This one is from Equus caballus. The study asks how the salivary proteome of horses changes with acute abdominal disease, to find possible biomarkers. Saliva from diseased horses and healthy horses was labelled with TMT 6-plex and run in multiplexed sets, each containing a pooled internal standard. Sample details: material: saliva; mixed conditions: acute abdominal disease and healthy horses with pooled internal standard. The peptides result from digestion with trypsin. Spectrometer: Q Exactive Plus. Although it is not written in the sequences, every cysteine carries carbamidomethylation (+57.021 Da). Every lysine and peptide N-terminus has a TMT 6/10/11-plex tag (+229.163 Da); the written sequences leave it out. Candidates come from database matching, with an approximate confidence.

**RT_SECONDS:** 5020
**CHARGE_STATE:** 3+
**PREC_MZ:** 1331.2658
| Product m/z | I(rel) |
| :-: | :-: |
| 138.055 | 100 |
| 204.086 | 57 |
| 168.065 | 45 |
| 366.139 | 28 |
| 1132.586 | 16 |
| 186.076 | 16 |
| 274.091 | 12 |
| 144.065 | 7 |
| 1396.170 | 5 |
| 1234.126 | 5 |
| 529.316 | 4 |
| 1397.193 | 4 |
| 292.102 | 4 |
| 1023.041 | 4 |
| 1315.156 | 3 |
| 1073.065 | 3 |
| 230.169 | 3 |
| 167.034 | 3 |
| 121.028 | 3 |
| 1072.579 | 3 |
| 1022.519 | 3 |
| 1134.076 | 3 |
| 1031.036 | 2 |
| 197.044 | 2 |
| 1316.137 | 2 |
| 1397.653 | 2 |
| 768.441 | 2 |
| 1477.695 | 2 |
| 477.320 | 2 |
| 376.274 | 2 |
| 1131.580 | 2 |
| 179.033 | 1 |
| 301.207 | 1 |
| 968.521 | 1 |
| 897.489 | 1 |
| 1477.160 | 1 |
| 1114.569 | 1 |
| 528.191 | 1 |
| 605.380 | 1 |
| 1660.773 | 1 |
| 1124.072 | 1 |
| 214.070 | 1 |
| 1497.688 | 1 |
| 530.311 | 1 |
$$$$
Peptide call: ALDNSSLYAEYQTK plus an N-glycan near 1931 Da; its composition is open
Conf.: probable
Fragment ions:
- y1, 376.27
- y2, 477.32
- y3, 605.38
- y4, 768.44
- y5, 897.49
- y6, 968.52
- y7, 1131.58
- b1, 301.21
- b3, 529.32
- ox HexNAc fragment, 138.06
- ox HexNAc fragment, 144.07
- ox HexNAc-2H2O, 168.07
- ox HexNAc-H2O, 186.08
- ox HexNAc, 204.09
- ox HexHexNAc, 366.14
- ox Hex2HexNAc, 528.19
- Y0^2, 1031.04
- Y1^2, 1132.59
- Y2^2, 1234.13
- Y3^2, 1315.16
- Y4^2, 1396.17
- cleaved tag, 230.17